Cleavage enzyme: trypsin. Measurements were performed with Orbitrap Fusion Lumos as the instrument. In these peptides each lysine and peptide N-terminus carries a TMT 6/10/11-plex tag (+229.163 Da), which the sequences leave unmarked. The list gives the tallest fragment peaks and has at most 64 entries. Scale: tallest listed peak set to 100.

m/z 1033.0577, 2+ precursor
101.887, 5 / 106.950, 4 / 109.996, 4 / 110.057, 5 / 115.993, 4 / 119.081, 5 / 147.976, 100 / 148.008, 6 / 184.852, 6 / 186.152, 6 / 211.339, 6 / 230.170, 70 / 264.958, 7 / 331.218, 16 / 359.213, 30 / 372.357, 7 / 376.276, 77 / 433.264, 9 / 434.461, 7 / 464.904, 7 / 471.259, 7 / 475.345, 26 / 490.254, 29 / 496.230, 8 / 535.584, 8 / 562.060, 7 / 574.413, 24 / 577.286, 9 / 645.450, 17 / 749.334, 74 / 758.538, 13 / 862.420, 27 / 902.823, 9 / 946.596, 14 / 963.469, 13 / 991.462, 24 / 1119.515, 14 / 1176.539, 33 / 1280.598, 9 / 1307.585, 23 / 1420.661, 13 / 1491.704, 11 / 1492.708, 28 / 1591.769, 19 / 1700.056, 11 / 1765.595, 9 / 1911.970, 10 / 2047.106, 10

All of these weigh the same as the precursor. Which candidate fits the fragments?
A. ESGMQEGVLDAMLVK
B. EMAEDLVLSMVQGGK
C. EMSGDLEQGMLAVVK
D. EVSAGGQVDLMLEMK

C - EMSGDLEQGMLAVVK. Tally of matched b and y ions: 3 for A, 3 for B, 17 for C and 2 for D.

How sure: 99%
Assigned peaks:
y(1): 376.28
y(2): 475.35
y(3): 574.41
y(4): 645.45
y(5): 758.54
y(7): 946.60
b(1): 359.21
b(2): 490.25
b(3): 577.29
b(5): 749.33
b(6): 862.42
b(7): 991.46
b(8): 1119.52
b(9): 1176.54
b(10): 1307.59
b(11): 1420.66
b(12): 1491.70
a(1): 331.22
a(7): 963.47
tag ion: 230.17